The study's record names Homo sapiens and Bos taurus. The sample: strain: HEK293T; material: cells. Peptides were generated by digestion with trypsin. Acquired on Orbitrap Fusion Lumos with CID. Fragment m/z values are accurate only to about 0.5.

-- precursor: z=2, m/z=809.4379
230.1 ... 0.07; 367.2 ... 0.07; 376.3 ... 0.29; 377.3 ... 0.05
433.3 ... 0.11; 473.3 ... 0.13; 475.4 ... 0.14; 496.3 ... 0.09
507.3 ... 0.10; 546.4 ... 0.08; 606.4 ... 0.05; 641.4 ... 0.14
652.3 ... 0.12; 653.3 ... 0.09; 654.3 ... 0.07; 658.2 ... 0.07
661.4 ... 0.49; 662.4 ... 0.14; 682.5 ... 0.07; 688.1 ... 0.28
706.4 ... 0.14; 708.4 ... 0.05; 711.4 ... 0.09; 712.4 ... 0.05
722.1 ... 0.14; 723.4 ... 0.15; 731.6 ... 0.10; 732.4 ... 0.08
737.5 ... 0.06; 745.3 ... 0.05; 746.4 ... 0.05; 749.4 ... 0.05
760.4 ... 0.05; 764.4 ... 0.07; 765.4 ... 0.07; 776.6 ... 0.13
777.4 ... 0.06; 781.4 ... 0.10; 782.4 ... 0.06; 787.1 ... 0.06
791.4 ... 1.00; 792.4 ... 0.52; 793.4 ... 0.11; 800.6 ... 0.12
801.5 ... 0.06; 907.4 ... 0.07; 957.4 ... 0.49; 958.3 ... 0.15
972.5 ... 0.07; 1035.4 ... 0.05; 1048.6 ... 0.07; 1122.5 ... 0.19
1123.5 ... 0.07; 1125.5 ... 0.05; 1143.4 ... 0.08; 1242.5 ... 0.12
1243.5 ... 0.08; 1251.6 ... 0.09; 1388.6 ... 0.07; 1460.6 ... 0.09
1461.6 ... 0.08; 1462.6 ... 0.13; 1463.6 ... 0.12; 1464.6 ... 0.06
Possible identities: {"[TMT6plex]-HESQMDSVVK[TMT6plex]": "99%"}
Mods: a TMT 6/10/11-plex tag on the N-terminus and a TMT 6/10/11-plex tag on K10
Calculated mass: 1616.8598 Da
Mass error: +0.9 ppm
Share of listed intensity explained: 39%
Bond coverage: 8 of 9
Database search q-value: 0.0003
Source protein: Receptor expression-enhancing protein 5 (REEP5, Q00765)
Protein positions: 148-157
Organism: Homo sapiens
Observed mass: 1616.861 Da
Peaks accounted for:
230.1 ... 0.07 unassigned; 367.2 ... 0.07 b1; 376.3 ... 0.29 y1; 377.3 ... 0.05 y1 13C
433.3 ... 0.11 unassigned; 473.3 ... 0.13 unassigned; 475.4 ... 0.14 y2; 496.3 ... 0.09 b2
507.3 ... 0.10 unassigned; 546.4 ... 0.08 unassigned; 606.4 ... 0.05 unassigned; 641.4 ... 0.14 unassigned
652.3 ... 0.12 unassigned; 653.3 ... 0.09 unassigned; 654.3 ... 0.07 unassigned; 658.2 ... 0.07 unassigned
661.4 ... 0.49 y4; 662.4 ... 0.14 y4 13C; 682.5 ... 0.07 unassigned; 688.1 ... 0.28 unassigned
706.4 ... 0.14 unassigned; 708.4 ... 0.05 unassigned; 711.4 ... 0.09 b4; 712.4 ... 0.05 b4 13C
722.1 ... 0.14 unassigned; 723.4 ... 0.15 unassigned; 731.6 ... 0.10 unassigned; 732.4 ... 0.08 unassigned
737.5 ... 0.06 unassigned; 745.3 ... 0.05 unassigned; 746.4 ... 0.05 unassigned; 749.4 ... 0.05 unassigned
760.4 ... 0.05 unassigned; 764.4 ... 0.07 unassigned; 765.4 ... 0.07 unassigned; 776.6 ... 0.13 y5
777.4 ... 0.06 y5 13C; 781.4 ... 0.10 unassigned; 782.4 ... 0.06 unassigned; 787.1 ... 0.06 unassigned
791.4 ... 1.00 unassigned; 792.4 ... 0.52 unassigned; 793.4 ... 0.11 unassigned; 800.6 ... 0.12 p-18^2
801.5 ... 0.06 unassigned; 907.4 ... 0.07 y6; 957.4 ... 0.49 b6; 958.3 ... 0.15 b6 13C
972.5 ... 0.07 unassigned; 1035.4 ... 0.05 y7; 1048.6 ... 0.07 unassigned; 1122.5 ... 0.19 y8
1123.5 ... 0.07 y8 13C; 1125.5 ... 0.05 b8-18; 1143.4 ... 0.08 b8; 1242.5 ... 0.12 b9
1243.5 ... 0.08 b9 13C; 1251.6 ... 0.09 y9; 1388.6 ... 0.07 unassigned; 1460.6 ... 0.09 unassigned
1461.6 ... 0.08 unassigned; 1462.6 ... 0.13 unassigned; 1463.6 ... 0.12 unassigned; 1464.6 ... 0.06 unassigned